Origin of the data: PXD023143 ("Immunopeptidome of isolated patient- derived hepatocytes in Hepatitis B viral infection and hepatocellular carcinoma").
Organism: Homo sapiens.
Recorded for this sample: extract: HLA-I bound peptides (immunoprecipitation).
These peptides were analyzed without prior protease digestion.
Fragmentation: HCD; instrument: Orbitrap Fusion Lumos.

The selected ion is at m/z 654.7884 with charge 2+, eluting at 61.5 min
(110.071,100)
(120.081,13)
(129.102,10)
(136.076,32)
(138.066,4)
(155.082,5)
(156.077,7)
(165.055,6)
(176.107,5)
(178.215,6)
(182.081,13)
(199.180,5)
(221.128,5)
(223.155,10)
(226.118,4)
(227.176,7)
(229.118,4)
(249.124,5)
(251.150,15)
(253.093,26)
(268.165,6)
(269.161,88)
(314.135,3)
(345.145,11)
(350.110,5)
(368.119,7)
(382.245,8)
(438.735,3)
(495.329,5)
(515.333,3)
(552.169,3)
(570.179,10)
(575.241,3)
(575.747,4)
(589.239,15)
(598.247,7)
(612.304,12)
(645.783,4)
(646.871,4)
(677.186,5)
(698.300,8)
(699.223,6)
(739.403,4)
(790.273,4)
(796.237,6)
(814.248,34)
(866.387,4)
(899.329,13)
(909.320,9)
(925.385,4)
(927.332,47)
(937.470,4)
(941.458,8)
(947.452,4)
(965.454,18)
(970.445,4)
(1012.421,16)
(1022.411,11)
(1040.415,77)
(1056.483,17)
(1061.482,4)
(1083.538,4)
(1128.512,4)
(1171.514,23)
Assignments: 269.161 y2 +HI; 382.245 y3 +L; 495.329 y4 +L; 739.403 y6 +ED; 941.458 y8 +SD; 1056.483 y9 +D; 1171.514 y10 +D; 253.093 b2 +HD; 368.119 b3 +D; 570.179 b5 +SD; 699.223 b6 +E; 350.110 b6 2+; 814.248 b7 +D; 927.332 b8 +L; 1040.415 b9 +L; 589.239 b10 2+ +H; 251.150 y2-H2O; 552.169 b5-H2O; 796.237 b7-H2O; 909.320 b8-H2O; 1022.411 b9-H2O; 1012.421 a9; 645.783 prec-H2O 2+; 199.180 internal LL-CO; 227.176 internal LL; 229.118 internal DL; 110.071 H immonium
Match: HDDSDEDLLHI - very high
Mods: none; Elemental formula: C54H81N15O23; Calculated monoisotopic mass: 1307.5630 Da; Precursor mass error: -0.6 ppm; Share of listed intensity explained: 68%; Backbone bonds with an ion: 9 of 10; From protein: Cation-independent mannose-6-phosphate receptor (IGF2R, P11717); Position in protein: 2481-2491; Observed mass: 1307.562 Da; Residues whose order the peaks leave open: S4-D5